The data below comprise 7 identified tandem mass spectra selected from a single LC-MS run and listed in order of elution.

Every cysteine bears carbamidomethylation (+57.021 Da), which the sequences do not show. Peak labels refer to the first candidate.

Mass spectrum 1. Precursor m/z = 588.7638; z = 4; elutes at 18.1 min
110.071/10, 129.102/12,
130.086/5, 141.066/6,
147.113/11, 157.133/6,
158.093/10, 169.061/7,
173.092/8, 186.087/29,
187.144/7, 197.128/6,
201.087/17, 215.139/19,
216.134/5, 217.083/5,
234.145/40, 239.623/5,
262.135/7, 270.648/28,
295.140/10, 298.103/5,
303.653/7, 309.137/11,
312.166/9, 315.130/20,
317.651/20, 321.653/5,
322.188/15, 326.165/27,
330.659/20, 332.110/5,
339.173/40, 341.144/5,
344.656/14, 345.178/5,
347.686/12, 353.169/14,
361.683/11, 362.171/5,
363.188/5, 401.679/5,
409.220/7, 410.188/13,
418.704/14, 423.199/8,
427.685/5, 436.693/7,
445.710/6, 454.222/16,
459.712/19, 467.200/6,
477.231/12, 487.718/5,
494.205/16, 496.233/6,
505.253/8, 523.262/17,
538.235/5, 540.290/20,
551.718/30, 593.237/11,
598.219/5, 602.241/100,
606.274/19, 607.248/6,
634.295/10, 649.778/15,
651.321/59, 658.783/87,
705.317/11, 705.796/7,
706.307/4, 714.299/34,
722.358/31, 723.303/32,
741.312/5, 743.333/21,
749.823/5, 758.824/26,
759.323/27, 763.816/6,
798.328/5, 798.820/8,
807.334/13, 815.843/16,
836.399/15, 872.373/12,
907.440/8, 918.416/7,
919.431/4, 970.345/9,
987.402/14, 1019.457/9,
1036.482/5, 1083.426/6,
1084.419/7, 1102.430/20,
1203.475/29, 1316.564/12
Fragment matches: y(1) +K at 147.113, y(2) +S at 234.145, y(3) +E at 363.188, y(4) +N at 477.231, y(5) +E at 606.274, y(6) +H at 743.333, y(7) +E at 872.373, y(7)^2+ at 436.693, y(8) +D at 987.402, y(8)^2+ at 494.205, y(9) +D at 1102.430, y(9)^2+ at 551.718, y(10) +T at 1203.475, y(10)^2+ at 602.241, y(11) +L at 1316.564, y(11)^2+ at 658.783, y(12)^2+ +E at 723.303, y(13)^2+ +A at 758.824, y(14)^2+ +N at 815.843, b(3) +ALH at 322.188, b(4) +S at 409.220, b(5) +N at 523.262, b(5)^2+ at 262.135, b(6) +Q at 651.321, b(6)^2+ at 326.165, b(7) +A at 722.358, b(7)^2+ at 361.683, b(8) +N at 836.399, b(8)^2+ at 418.704, b(9) +A at 907.440, b(9)^2+ at 454.222, b(10) +E at 1036.482, y(1)-H2O at 129.102, y(1)-NH3 at 130.086, y(2)-H2O at 216.134, y(3)-H2O at 345.178, y(3)-H2O^2+ at 173.092, y(7)-H2O^2+ at 427.685, y(9)-H2O at 1084.419, y(10)-H2O^2+ at 593.237, y(11)-H2O^2+ at 649.778, y(12)-H2O^2+ at 714.299, y(13)-H2O^2+ at 749.823, y(14)-NH3^2+ at 807.334, b(5)-H2O at 505.253, b(6)-NH3 at 634.295, b(6)-NH3^2+ at 317.651, b(7)-NH3^2+ at 353.169, b(8)-NH3^2+ at 410.188, b(9)-NH3^2+ at 445.710, b(10)-NH3 at 1019.457, a(2) at 157.133, internal AN-CO at 158.093, internal AN at 186.087, internal LT-CO at 187.144, internal LT-H2O at 197.128, internal AE at 201.087, internal LT at 215.139, internal TD at 217.083, internal NAE at 315.130, internal TDD at 332.110, internal HSNQ at 467.200, imm. H at 110.071, y(13)^2+ iso1 at 759.323
Possible sequences:
  ALHSNQANAELTDDEHENESK | 0.99
Mods: none
Formula: C94H146N30O41
Monoisotopic mass: 2351.0262 Da
Precursor error: -0.0 ppm

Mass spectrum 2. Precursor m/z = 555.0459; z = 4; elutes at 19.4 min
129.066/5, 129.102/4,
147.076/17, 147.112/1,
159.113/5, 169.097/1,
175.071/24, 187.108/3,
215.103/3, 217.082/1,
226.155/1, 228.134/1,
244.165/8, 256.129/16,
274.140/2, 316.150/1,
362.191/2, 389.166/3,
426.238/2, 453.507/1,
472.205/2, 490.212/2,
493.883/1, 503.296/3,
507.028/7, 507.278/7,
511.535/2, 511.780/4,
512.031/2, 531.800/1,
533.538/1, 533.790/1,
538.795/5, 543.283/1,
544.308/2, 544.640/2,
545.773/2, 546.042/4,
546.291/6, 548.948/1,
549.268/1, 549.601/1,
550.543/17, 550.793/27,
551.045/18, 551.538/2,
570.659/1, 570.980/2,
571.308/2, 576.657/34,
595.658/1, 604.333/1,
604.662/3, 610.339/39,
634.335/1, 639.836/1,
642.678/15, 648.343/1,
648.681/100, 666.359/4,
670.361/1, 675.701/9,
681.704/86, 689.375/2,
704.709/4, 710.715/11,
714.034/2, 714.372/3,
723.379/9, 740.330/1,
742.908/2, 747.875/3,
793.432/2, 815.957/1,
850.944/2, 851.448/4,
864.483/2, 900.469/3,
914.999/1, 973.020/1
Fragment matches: y(1) +K at 147.112, y(2) +P at 244.165, y(6) at 666.359, y(7) +G at 723.379, y(7)^2+ at 362.191, y(8)^2+ +K at 426.238, y(10)^2+ +PQ at 538.795, y(13)^2+ +LST at 689.375, y(15)^2+ +PR at 815.957, y(15)^3+ at 544.308, y(16)^2+ +P at 864.483, y(16)^3+ at 576.657, y(17)^2+ +T at 914.999, y(17)^3+ at 610.339, y(18)^3+ +D at 648.681, y(19)^3+ +V at 681.704, y(20)^3+ +S at 710.715, b(2) +SS at 175.071, b(3) +V at 274.140, b(4) +D at 389.166, b(5) +T at 490.212, y(1)-H2O at 129.102, y(2)-H2O at 226.155, y(6)-H2O at 648.343, b(3)-H2O at 256.129, b(5)-H2O at 472.205, a(2) at 147.076, p-H2O^4+ at 550.543, p-NH3^4+ at 550.793, internal SV-CO at 159.113, internal SV-H2O at 169.097, internal SV at 187.108, internal VD at 215.103, internal DT at 217.082, internal VDT at 316.150, y(15)^3+ iso1 at 544.640, p-NH3^4+ iso1 at 551.045
Possible sequences:
  SSVDTPPRLSTPQKGPSTHPK | 0.99
Mods: none
Formula: C95H157N29O32
Monoisotopic mass: 2216.1549 Da
Precursor error: -0.2 ppm

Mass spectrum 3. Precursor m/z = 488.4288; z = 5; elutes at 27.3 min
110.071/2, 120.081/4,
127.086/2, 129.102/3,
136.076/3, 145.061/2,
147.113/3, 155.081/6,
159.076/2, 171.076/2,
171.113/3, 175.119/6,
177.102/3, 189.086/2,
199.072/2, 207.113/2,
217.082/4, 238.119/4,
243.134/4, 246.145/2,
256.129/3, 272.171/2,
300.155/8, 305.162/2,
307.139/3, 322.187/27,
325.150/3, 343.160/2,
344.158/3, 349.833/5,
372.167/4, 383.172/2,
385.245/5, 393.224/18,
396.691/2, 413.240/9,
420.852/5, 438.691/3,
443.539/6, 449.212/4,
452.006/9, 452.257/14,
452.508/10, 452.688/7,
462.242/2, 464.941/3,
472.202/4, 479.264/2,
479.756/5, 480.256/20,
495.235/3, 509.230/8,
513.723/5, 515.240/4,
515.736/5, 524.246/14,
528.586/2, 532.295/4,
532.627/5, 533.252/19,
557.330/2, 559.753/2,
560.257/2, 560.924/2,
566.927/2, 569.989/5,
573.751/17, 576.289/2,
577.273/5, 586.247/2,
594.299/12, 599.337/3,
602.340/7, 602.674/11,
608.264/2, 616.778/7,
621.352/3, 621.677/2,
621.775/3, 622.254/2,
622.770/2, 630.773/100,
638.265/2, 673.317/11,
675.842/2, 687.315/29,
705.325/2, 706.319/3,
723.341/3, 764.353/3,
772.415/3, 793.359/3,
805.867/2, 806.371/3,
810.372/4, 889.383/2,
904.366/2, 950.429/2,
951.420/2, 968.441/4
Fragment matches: y(1) +R at 175.119, y(2) +F at 322.187, y(3) +A at 393.224, y(4) +S at 480.256, y(5) +N at 594.299, y(6) +E at 723.341, y(7) +S at 810.372, y(9) +GT at 968.441, y(10)^2+ +P at 533.252, b(3) +SFH at 372.167, b(4) +H at 509.230, b(5) +E at 638.265, b(7) +EH at 904.366, b(7)^2+ at 452.688, b(9)^2+ +LE at 573.751, b(10)^2+ +N at 630.773, b(10)^3+ at 420.852, b(11)^2+ +I at 687.315, b(13)^2+ +PG at 764.353, b(19)^3+ at 706.319, y(2)-NH3 at 305.162, y(4)-H2O at 462.242, y(5)-H2O at 576.289, y(5)-NH3 at 577.273, y(6)-H2O at 705.325, y(9)-H2O at 950.429, y(9)-NH3 at 951.420, y(10)-H2O^2+ at 524.246, b(10)-NH3^2+ at 622.254, b(14)-H2O^2+ at 805.867, a(2) at 207.113, internal PG-CO at 127.086, internal PG at 155.081, internal GT at 159.076, internal TS-H2O at 171.076, internal TS at 189.086, internal SE-H2O at 199.072, internal SE at 217.082, internal PGT-H2O at 238.119, internal LE at 243.134, internal PGT at 256.129, internal PGTS at 343.160, internal PGTSE at 472.202, internal PGTSEN at 586.247, imm. H at 110.071, imm. F at 120.081, b(14)-H2O^2+ iso1 at 806.371
Possible sequences:
  SFHHEEHLENIPGTSENSAFR | 0.99
Mods: none
Formula: C105H152N32O36
Monoisotopic mass: 2437.1047 Da
Precursor error: +1.2 ppm

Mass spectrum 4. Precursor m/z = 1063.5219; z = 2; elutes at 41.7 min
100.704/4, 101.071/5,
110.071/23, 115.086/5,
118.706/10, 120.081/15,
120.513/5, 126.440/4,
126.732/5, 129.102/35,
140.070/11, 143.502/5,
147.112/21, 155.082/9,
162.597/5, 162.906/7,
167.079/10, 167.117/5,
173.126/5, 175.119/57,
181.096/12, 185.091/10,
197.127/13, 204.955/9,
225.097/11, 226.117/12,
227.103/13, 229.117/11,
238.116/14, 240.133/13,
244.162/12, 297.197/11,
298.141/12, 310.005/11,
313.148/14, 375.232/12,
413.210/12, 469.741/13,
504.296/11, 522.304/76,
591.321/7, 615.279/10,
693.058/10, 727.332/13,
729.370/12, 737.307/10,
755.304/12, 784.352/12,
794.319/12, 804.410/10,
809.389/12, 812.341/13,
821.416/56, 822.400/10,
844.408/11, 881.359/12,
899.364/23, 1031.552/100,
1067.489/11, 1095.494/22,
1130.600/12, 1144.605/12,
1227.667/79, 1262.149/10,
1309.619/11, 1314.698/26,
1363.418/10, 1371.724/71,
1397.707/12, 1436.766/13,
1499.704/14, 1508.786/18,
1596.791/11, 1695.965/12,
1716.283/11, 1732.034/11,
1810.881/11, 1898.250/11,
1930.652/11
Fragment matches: y(1) +R at 175.119, y(4) +LSF at 522.304, y(7) +PSD at 821.416, y(9) +PL at 1031.552, y(10) +V at 1130.600, y(11) +P at 1227.667, y(12) +S at 1314.698, y(13) +G at 1371.724, y(14) +H at 1508.786, b(8) at 755.304, b(9) +G at 812.341, b(10) +S at 899.364, b(12) +PV at 1095.494, y(4)-H2O at 504.296, b(8)-H2O at 737.307, b(9)-H2O at 794.319, b(10)-H2O at 881.359, a(12) at 1067.489, internal GP at 155.082, internal PS at 185.091, internal PV at 197.127, internal SH at 225.097, internal DL at 229.117, internal GPSA at 313.148, imm. H at 110.071, imm. F at 120.081
Possible sequences:
  MGPSASSHGSPVPLPSDLSFR | 0.90
Mods: none
Formula: C92H144N26O30S
Monoisotopic mass: 2125.0262 Da
Precursor error: +1.4 ppm

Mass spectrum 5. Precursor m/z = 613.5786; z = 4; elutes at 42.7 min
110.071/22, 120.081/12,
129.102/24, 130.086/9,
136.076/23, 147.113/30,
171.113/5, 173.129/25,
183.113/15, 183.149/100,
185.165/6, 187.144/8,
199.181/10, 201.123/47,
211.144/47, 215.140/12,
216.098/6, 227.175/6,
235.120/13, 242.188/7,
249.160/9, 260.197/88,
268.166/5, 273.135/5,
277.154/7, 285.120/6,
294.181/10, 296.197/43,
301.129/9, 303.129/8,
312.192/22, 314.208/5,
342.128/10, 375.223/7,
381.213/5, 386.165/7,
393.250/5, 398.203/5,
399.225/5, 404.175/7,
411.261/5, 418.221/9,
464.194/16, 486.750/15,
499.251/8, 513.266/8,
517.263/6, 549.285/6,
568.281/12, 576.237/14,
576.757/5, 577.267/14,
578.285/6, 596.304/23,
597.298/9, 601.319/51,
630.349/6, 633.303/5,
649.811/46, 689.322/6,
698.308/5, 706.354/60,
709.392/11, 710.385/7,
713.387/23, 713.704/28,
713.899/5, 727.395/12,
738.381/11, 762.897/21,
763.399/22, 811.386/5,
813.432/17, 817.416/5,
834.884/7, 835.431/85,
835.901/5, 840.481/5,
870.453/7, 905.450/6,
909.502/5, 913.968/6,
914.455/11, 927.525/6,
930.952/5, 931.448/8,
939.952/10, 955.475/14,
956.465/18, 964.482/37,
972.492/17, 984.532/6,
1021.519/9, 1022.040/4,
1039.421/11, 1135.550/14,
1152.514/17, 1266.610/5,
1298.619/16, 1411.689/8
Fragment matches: y(1) +K at 147.113, y(2) +I at 260.197, y(3) +D at 375.223, y(5) +PE at 601.319, y(6) +H at 738.381, y(7) +P at 835.431, y(7)^2+ at 418.221, y(8) +H at 972.492, y(8)^2+ at 486.750, y(9) +Y at 1135.550, y(9)^2+ at 568.281, y(10) +Y at 1298.619, y(10)^2+ at 649.811, y(11) +I at 1411.689, y(11)^2+ at 706.354, y(12)^2+ +L at 762.897, y(16)^2+ at 964.482, b(2) +LS at 201.123, b(3) +I at 314.208, b(4) +P at 411.261, y(1)-H2O at 129.102, y(1)-NH3 at 130.086, y(2)-H2O at 242.188, y(7)-H2O at 817.416, y(15)-NH3^2+ at 905.450, b(2)-H2O at 183.113, b(3)-H2O at 296.197, b(4)-H2O at 393.250, b(9)-H2O at 909.502, a(2) at 173.129, internal IP-CO at 183.149, internal IT-CO at 187.144, internal LI-CO at 199.181, internal IP at 211.144, internal IT at 215.140, internal NT at 216.098, internal LI at 227.175, internal HP at 235.120, internal IY-CO at 249.160, internal YH-CO at 273.135, internal IY at 277.154, internal TSN-H2O at 285.120, internal PIT-H2O at 294.181, internal YH at 301.129, internal TSN at 303.129, internal PIT at 312.192, internal PED at 342.128, internal PITS at 399.225, internal TSNT at 404.175, internal YYH at 464.194, internal PITSN at 513.266, internal PHPEDI at 689.322, imm. H at 110.071, imm. Y at 136.076, y(12)^2+ iso1 at 763.399
Possible sequences:
  LSIPITSNTLIYYHPHPEDIK | 0.99
Mods: none
Formula: C114H175N27O33
Monoisotopic mass: 2450.2846 Da
Precursor error: +0.3 ppm

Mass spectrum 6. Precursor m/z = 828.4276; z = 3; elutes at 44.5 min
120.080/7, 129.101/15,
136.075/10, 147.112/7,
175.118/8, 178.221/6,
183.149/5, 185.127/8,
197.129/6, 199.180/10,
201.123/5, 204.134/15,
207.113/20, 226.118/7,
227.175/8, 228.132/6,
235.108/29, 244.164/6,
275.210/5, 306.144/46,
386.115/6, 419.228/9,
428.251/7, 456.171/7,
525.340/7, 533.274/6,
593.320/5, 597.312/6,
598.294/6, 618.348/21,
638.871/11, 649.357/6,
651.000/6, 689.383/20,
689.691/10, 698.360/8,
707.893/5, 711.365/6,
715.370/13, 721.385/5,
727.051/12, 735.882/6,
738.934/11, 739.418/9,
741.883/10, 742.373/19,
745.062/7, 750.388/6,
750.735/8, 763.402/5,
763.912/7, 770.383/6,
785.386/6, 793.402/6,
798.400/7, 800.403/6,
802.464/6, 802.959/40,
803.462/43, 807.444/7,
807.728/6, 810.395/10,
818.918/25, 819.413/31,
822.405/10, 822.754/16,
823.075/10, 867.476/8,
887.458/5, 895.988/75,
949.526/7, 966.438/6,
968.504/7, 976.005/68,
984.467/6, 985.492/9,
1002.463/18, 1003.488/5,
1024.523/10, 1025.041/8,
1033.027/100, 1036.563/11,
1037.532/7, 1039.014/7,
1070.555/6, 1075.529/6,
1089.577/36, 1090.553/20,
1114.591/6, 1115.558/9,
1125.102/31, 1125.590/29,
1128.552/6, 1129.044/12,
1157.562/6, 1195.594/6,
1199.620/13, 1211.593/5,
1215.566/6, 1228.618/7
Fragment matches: y(1) +R at 175.118, y(10)^2+ at 638.871, y(12)^2+ +TV at 738.934, y(14)^2+ +GA at 802.959, y(15)^2+ +E at 867.476, y(16)^2+ +G at 895.988, y(17)^2+ +C at 976.005, y(18)^2+ +N at 1033.027, y(19)^2+ +L at 1089.577, b(2) +AY at 235.108, b(3) +A at 306.144, b(4) +L at 419.228, b(5) +N at 533.274, y(18)-NH3^2+ at 1024.523, a(2) at 207.113, p-NH3^3+ at 822.754, internal AL at 185.127, internal TV at 201.123, internal LN at 228.132, imm. Y at 136.075, y(14)^2+ iso1 at 803.462
Possible sequences:
  AYALNCGEGATVSYEIQIRVLR | 0.90
Mods: only the fixed ones
Formula: C108H175N31O34S
Monoisotopic mass: 2482.2638 Da
Precursor error: -1.2 ppm

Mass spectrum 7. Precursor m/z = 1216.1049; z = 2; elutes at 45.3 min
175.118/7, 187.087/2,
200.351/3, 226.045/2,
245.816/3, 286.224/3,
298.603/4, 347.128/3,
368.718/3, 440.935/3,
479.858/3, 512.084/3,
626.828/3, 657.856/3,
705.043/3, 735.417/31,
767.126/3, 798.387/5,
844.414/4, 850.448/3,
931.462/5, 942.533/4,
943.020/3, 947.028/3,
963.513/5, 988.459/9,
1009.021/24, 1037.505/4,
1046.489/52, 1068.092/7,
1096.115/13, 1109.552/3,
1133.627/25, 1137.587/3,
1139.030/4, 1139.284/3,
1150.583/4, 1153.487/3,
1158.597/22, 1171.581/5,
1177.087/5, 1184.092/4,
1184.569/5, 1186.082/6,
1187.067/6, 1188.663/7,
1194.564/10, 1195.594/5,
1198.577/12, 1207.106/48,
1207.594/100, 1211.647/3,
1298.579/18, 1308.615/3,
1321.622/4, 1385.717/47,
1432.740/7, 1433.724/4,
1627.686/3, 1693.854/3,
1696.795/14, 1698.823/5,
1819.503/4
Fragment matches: y(1) +R at 175.118, y(6) at 735.417, y(7) +D at 850.448, y(8) +L at 963.513, y(10) +AV at 1133.627, y(12) +HD at 1385.717, y(17)^2+ at 1009.021, y(20)^2+ +IAD at 1158.597, b(8) at 931.462, b(9) +D at 1046.489, b(11) +HD at 1298.579, b(15) at 1696.795, p-H2O^2+ at 1207.106, p-NH3^2+ at 1207.594
Possible sequences:
  DIADRFNVDHDAVLDNVLYAR | 0.90
Mods: none
Formula: C106H163N31O35
Monoisotopic mass: 2430.1928 Da
Precursor error: +1.0 ppm

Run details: Experimental condition: run type: standard. The peptide ions were fragmented by HCD. Material: synthetic peptides.